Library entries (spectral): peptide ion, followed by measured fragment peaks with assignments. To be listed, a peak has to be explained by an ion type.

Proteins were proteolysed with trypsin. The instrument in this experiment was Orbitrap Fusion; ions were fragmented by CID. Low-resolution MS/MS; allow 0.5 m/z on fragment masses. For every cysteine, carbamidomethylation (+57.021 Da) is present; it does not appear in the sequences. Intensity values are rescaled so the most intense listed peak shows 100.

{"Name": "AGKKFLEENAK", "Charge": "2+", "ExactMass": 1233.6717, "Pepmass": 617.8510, "mzs": [850.41, 978.64, 851.46, 257.20, 385.19, 461.54, 774.59, 332.29, 532.49, 703.52, 590.48, 582.44, 645.33, 514.37], "intensities": [100, 46, 34, 22, 22, 21, 19, 16, 16, 15, 14, 14, 13, 12], "annotation": ["y7", "y8", "y7 M+1", "b3", "b4", "y4", "b7", "y3", "b5", "y6", "y5", "y10^2+", "b6", "b5-H2O"]}
How sure: 0.99